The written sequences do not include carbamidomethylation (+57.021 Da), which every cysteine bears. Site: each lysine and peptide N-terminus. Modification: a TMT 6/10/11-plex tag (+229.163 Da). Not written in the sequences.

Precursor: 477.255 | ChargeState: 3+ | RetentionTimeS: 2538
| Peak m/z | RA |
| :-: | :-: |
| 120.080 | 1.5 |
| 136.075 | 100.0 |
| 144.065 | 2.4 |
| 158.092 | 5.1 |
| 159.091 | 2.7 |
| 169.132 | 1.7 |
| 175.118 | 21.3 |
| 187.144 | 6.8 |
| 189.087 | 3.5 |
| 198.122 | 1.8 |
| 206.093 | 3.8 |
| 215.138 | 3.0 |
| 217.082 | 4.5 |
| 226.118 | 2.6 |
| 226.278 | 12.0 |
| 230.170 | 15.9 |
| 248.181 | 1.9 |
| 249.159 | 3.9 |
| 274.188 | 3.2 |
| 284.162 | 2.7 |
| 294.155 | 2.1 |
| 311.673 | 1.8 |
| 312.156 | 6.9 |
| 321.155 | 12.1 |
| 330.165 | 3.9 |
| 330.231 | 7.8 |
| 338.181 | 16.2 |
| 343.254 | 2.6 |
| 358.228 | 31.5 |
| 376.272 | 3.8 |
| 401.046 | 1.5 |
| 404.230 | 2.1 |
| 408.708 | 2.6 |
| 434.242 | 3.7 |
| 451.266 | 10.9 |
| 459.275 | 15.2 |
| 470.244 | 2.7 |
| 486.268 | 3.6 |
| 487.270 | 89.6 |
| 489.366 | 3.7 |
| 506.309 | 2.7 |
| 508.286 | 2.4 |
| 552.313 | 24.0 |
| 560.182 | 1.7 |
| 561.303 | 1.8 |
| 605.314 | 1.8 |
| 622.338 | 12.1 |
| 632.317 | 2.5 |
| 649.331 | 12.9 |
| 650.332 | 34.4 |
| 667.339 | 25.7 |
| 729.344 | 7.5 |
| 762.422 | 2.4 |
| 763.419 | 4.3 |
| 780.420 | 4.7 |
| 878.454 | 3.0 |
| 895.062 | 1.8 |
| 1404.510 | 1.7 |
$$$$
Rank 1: QEYLDTLYR
Confidence: 0.99
Mods: only the fixed ones
Formula: C62[13C]4H101N14[15N]O20
Explained intensity: 84%
Cleavages seen: 8 of 8
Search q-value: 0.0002
From protein: Eukaryotic translation initiation factor 3 subunit E (EIF3E, P60228)
Organism: Homo sapiens
Order not fixed by the main ion series: none
Annotated peaks: 175.118 [y1] | 338.181 [y2] | 451.266 [y3] | 552.313 [y4] | 667.339 [y5] | 780.420 [y6] | 358.228 [b1] | 487.270 [b2] | 650.332 [b3] | 763.419 [b4] | 158.092 [y1-17] | 321.155 [y2-17] | 434.242 [y3-17] | 649.331 [y5-18] | 470.244 [b2-17] | 632.317 [b3-18] | 330.231 [a1] | 459.275 [a2] | 622.338 [a3] | 187.144 [internal TL-28] | 189.087 [internal DT-28] | 215.138 [internal TL] | 217.082 [internal DT] | 312.156 [internal LDT-18] | 330.165 [internal LDT] | 136.075 [immonium Y] | 230.170 [tag ion]

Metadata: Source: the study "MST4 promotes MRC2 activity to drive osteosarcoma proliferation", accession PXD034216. Organism(s): Homo sapiens. The sample: strain: SaOS-2; material: osteosarcoma cells; tmt mix: MST4 overexpression and empty vector control, three replicates each. The enzyme used for digestion was trypsin. Spectra were acquired by HCD fragmentation; the instrument was Orbitrap Fusion.